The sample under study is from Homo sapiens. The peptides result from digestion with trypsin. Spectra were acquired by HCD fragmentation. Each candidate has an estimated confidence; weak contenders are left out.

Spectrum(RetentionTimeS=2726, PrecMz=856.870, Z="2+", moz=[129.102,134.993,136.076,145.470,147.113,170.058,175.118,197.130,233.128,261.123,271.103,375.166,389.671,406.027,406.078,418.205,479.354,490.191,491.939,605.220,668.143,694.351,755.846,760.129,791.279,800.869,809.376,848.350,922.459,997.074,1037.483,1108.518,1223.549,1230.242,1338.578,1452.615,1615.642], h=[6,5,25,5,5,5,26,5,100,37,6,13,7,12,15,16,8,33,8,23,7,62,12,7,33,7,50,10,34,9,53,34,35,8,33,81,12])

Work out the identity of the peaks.
y1 (175.12) | y3 (418.21) | y5 (694.35) | y6 (809.38) | y7 (922.46) | y8 (1037.48) | y9 (1108.52) | y10 (1223.55) | y11 (1338.58) | y12 (1452.62) | b2 (261.12) | b3 (375.17) | b4 (490.19) | b5 (605.22) | b7 (791.28) | a2 (233.13) | prec-NH3++ (848.35) | imm(Y) (136.08)

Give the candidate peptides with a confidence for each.
PYNDDADIDYINER (near certain, 99%)

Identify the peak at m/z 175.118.
That peak, m/z 175.118, is y1: the last residue (R), charge 1+.